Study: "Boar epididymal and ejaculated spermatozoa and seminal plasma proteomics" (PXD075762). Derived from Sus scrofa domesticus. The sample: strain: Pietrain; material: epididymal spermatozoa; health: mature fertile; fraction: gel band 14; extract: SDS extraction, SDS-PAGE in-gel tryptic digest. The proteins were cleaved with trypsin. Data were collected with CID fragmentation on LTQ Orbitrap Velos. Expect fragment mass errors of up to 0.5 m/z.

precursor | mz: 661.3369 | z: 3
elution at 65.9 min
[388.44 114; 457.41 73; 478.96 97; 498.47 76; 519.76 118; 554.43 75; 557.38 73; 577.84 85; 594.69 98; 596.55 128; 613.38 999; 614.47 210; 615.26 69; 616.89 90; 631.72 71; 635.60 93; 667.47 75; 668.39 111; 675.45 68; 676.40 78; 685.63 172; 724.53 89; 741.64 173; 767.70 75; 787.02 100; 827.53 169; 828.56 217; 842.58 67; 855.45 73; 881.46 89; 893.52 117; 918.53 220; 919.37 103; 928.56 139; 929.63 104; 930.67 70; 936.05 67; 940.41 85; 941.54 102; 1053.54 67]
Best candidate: VMYAFC[+57.0215]RVKDPNSGLPK [moderate]
Measured neutral mass: 1980.989 Da
Explained peaks:
[388.44 114 ?; 457.41 73 ?; 478.96 97 ?; 498.47 76 ?; 519.76 118 ?; 554.43 75 ?; 557.38 73 ?; 577.84 85 ?; 594.69 98 ?; 596.55 128 ?; 613.38 999 ?; 614.47 210 ?; 615.26 69 ?; 616.89 90 ?; 631.72 71 ?; 635.60 93 ?; 667.47 75 ?; 668.39 111 ?; 675.45 68 b11-H2O^2+; 676.40 78 ?; 685.63 172 ?; 724.53 89 ?; 741.64 173 b12^2+; 767.70 75 ?; 787.02 100 ?; 827.53 169 y8; 828.56 217 ?; 842.58 67 ?; 855.45 73 ?; 881.46 89 ?; 893.52 117 ?; 918.53 220 b16^2+; 919.37 103 ?; 928.56 139 b7; 929.63 104 b7 iso1; 930.67 70 ?; 936.05 67 ?; 940.41 85 ?; 941.54 102 ?; 1053.54 67 ?]